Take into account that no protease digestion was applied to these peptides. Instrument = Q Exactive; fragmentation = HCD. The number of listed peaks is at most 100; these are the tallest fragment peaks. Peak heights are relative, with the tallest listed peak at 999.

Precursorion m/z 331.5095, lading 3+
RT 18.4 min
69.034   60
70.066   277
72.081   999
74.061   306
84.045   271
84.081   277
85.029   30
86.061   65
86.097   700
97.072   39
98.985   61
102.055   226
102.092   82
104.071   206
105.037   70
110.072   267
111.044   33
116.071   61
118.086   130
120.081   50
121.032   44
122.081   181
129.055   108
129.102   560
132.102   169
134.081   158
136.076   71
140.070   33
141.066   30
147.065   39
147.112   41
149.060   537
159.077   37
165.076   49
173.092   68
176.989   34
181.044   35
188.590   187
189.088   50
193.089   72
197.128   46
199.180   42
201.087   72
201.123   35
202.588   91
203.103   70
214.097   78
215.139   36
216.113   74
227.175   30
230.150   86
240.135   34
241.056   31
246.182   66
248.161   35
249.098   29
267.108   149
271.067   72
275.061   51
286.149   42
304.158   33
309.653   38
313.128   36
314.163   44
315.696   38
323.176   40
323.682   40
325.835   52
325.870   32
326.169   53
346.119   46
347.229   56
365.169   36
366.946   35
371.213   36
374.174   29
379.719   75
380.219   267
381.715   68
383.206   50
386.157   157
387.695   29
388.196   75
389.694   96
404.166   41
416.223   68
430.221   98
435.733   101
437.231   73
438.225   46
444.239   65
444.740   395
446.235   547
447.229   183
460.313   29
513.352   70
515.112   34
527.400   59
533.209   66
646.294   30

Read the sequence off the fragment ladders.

The 3+ precursor at m/z 331.5095 corresponds to a neutral mass of 991.507 Da.

y ladder, starting at 19.018 for water plus a proton, read from the C-terminus:
y1 118.086: +99.068 = V
y2 246.182: +128.096 = K
y3 347.229: +101.047 = T
y4 460.313: +113.084 = L/I
Gap from the last y ion to MH+: 532.20 = a stretch of undetermined residues

b ladder, starting at 1.007 for a proton, read from the N-terminus:
b2 267.108: +266.101 = a gap that may be E + H (this step gives no order)
b3 404.166: +137.058 = H
b4 533.209: +129.043 = E
b5 646.294: +113.085 = L/I
Subtracting water and the last b ion from MH+: 328.21 = a stretch of undetermined residues

Partial sequence: [266.101]HELTKV. L is written for L/I.

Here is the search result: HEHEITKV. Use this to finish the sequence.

The gap of 266.101 is HE, calculated 266.102.
The whole peptide comes to 991.509 Da, against 991.507 measured.

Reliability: very strong
Fragment matches:
72.081 V immonium
74.061 T immonium
84.045 E-H2O immonium
84.081 K-NH3 immonium
86.097 L/I immonium
102.055 E immonium
110.072 H immonium
118.086 y1
202.588 b3^2
246.182 y2
249.098 b2-H2O
267.108 b2
325.835 precursor-NH3^3
326.169 precursor-NH3^3 13C
347.229 y3
365.169 b6-H2O^2
374.174 b6^2
386.157 b3-H2O
404.166 b3
438.225 b7^2
460.313 y4
533.209 b4
646.294 b5